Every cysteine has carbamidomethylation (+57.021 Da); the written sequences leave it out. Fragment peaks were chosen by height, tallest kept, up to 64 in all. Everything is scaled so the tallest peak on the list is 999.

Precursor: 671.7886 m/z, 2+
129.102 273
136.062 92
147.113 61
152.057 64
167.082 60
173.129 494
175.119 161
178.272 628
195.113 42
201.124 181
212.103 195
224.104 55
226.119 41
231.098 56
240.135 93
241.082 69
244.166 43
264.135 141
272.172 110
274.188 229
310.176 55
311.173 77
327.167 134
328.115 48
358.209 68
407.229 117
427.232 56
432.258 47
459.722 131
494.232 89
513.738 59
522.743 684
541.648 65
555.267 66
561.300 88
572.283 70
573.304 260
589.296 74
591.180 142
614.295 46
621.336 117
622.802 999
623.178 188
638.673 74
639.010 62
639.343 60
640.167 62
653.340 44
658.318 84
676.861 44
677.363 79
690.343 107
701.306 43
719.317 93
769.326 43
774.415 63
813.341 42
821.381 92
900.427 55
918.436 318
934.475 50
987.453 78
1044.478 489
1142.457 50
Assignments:
  147.113 y1+
  432.258 y3+
  561.300 y4+
  690.343 y5+
  821.381 y6+
  918.436 y7+
  459.722 y7++
  1142.457 y9+
  201.124 b2+
  129.102 y1-H2O+
  900.427 y7-H2O+
  987.453 y8-H3PO4+
  494.232 y8-H3PO4++
  1044.478 y9-H3PO4+
  522.743 y9-H3PO4++
  240.135 b3-H2O+
  327.167 b4-H3PO4+
  813.341 b8-H3PO4+
  173.129 a2+
  622.802 p-H3PO4++
Match: SIGS[Phospho]PMEEREK
Reliability: almost certain
Modifications: phosphorylation on S4 | Monoisotopic mass: 1341.5636 Da | Precursor neutral mass: 1341.563 Da | Stretches of unproven order: S1-I2, G3-S4, R9-E10

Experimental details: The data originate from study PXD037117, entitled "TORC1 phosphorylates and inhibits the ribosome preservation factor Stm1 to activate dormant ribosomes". The study's record names Saccharomyces cerevisiae and Homo sapiens. MS/MS acquired on Orbitrap Fusion Lumos.